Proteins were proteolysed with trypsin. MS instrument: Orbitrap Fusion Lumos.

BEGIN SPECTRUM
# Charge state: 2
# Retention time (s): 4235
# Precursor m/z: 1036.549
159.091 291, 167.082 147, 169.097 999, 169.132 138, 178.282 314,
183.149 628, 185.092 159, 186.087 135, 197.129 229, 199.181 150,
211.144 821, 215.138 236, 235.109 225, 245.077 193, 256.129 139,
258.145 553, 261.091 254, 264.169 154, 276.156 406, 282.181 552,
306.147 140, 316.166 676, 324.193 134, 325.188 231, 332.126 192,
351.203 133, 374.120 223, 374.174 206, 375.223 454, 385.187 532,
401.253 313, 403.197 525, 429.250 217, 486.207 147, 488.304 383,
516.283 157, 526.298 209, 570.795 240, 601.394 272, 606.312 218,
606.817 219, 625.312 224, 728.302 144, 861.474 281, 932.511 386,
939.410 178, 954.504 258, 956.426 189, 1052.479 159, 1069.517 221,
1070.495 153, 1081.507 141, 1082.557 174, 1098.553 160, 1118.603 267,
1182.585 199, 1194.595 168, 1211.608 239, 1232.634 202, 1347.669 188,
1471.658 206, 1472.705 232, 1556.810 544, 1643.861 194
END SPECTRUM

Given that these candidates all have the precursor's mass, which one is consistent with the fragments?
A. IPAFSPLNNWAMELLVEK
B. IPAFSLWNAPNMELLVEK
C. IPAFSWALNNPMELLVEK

Chosen: A (IPAFSPLNNWAMELLVEK). b and y ions matched in the spectrum: 16 for A, 12 for B and 12 for C.

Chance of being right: 99%
Ion assignments: 159.09 -> imm(W); 167.08 -> internal SP-H2O; 169.10 -> internal PA; 183.15 -> a2; 185.09 -> internal SP; 211.14 -> b2; 235.11 -> internal FS; 258.15 -> y2-H2O; 261.09 -> internal ME; 264.17 -> b3-H2O; 276.16 -> y2; 282.18 -> b3; 306.15 -> internal AFS; 316.17 -> internal PAF; 325.19 -> internal PLN; 332.13 -> internal AME; 374.17 -> internal MEL; 375.22 -> y3; 401.25 -> a4; 403.20 -> internal PAFS; 429.25 -> b4; 486.21 -> internal NNWA; 488.30 -> y4; 516.28 -> b5; 601.39 -> y5; 625.31 -> internal PLNNW; 861.47 -> y7; 932.51 -> y8; 954.50 -> b9; 1118.60 -> y9; 1194.60 -> b11-NH3; 1211.61 -> b11; 1232.63 -> y10; 1556.81 -> y13; 1643.86 -> y14